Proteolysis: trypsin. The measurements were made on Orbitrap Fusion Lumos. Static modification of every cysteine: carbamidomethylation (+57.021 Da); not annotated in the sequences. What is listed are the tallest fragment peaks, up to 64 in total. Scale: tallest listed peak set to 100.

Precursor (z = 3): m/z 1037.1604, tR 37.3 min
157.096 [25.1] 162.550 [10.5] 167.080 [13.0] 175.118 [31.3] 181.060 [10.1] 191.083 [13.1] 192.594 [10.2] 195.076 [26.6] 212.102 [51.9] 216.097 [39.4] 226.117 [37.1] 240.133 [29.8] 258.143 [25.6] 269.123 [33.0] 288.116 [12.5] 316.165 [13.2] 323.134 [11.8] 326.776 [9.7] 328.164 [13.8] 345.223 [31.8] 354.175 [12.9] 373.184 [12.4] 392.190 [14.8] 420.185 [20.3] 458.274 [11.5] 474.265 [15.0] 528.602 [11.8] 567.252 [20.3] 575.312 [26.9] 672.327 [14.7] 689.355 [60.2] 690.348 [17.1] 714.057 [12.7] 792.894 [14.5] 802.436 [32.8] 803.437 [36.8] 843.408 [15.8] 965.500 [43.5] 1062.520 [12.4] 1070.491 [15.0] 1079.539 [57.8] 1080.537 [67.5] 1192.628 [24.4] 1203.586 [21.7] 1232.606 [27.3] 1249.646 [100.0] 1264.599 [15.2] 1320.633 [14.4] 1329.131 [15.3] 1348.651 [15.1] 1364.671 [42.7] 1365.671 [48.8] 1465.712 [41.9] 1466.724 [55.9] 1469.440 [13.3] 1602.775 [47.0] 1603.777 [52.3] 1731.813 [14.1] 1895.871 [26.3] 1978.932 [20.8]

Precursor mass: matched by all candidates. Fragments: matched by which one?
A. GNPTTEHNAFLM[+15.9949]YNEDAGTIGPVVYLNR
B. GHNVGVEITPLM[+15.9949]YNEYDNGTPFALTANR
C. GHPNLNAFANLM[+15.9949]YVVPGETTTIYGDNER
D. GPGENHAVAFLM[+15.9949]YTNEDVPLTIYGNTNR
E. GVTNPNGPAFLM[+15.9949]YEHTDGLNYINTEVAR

Best fit: E

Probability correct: 90%
Fragment assignments:
* 1249.646 = y11
* 1080.537 = y9 M+1
* 689.355 = y6
* 1079.539 = y9
* 1466.724 = y13 M+1
* 1603.777 = y14 M+1
* 212.102 = internal NP
* 1365.671 = y12 M+1
* 1602.775 = y14
* 965.500 = y8
* 1364.671 = y12
* 1465.712 = y13
* 216.097 = internal TN
* 226.117 = internal GPA
* 269.123 = internal PNG
* 802.436 = y7
* 345.223 = y3
* 175.118 = y1
* 240.133 = b3-H2O
* 575.312 = y5
* 258.143 = b3
* 157.096 = b2
* 1192.628 = y10
* 474.265 = y4
* 672.327 = y6-NH3
* 792.894 = y14-H2O^2+
* 1731.813 = y15
* 316.165 = internal PAF
* 354.175 = b4-H2O
* 373.184 = internal GPAF
* 1062.520 = y9-NH3